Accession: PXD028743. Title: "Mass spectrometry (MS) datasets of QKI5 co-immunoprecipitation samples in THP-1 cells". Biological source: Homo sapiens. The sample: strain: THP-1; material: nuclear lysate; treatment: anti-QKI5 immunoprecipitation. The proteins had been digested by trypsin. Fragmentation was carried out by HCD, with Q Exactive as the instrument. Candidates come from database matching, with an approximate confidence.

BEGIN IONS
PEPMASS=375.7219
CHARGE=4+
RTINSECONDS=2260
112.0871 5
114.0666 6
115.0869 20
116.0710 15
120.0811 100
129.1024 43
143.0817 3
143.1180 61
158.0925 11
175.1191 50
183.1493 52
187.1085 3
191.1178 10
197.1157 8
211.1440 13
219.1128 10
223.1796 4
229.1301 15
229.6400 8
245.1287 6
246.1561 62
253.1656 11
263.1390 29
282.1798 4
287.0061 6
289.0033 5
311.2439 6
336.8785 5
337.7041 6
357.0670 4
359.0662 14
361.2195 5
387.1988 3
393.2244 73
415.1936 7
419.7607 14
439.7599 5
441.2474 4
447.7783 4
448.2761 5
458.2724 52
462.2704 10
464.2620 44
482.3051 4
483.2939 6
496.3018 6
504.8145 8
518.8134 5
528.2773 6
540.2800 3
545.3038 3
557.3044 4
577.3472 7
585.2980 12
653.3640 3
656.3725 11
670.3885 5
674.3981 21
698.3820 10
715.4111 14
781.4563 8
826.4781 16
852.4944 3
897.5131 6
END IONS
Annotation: y1 +R = 175.1191 | y2 +A = 246.1561 | y3 +F = 393.2244 | y3++ = 197.1157 | y4 +A = 464.2620 | y5 +I = 577.3472 | y6 +P = 674.3981 | y6++ = 337.7041 | b4 = 585.2980 | b5 +L = 698.3820 | b6 +K = 826.4781 | b7++ +P = 462.2704 | b8++ +I = 518.8134 | y1-NH3 = 158.0925 | y2-NH3 = 229.1301 | b2-NH3 = 253.1656 | b3-H2O++ = 191.1178 | a4 = 557.3044 | a5 = 670.3885 | internal PI-CO = 183.1493 | internal PI = 211.1440 | internal AF = 219.1128 | internal PIA = 282.1798 | immonium R-NH3 = 112.0871 | immonium F = 120.0811
Proposed peptide: LREE(+57.02)LKPIAFAR (0.30); alternatively LRE(+57.02)ELKPIAFAR (0.25); alternatively (+57.02)-LREELKPIAFAR (0.10)
Observed mass: 1498.858 Da